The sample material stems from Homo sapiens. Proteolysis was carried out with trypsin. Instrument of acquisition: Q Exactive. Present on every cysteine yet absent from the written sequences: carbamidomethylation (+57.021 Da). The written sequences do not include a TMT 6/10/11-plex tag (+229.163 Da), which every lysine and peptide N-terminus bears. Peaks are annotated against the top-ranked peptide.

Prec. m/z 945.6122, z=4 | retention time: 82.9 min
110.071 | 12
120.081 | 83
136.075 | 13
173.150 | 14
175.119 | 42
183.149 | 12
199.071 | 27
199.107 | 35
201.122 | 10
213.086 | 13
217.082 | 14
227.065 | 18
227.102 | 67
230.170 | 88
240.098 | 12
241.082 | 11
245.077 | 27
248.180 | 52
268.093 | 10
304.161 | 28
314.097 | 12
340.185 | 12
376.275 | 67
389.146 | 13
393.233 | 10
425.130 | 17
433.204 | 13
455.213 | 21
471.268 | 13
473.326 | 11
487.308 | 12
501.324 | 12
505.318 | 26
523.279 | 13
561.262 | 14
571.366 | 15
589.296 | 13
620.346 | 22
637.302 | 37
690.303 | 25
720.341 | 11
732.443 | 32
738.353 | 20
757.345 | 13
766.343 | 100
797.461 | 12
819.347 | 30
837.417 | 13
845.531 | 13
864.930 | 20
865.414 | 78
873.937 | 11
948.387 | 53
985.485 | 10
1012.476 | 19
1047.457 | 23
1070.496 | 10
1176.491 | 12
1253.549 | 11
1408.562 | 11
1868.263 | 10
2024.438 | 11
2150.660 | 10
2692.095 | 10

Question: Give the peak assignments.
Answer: 120.081 immonium F | 136.075 immonium Y | 175.119 y(1) | 230.170 tag ion | 304.161 y(2) | 340.185 int. PEL | 393.233 b(1) | 433.204 y(3) | 455.213 int. PELD | 561.262 y(4) | 637.302 b(3) | 690.303 y(5) | 738.353 a(4) | 766.343 b(4) | 819.347 y(6) | 837.417 a(5) | 865.414 b(5) | 948.387 y(7) | 1012.476 b(6) | 1047.457 y(8) | 1176.491 y(9) | 1253.549 b(9)-H3PO4

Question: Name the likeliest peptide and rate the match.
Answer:
  YEDEVFGDS(ph)EPELDEES(ph)EDEVEEEQEER	0.99

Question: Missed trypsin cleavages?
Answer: The peptide contains none.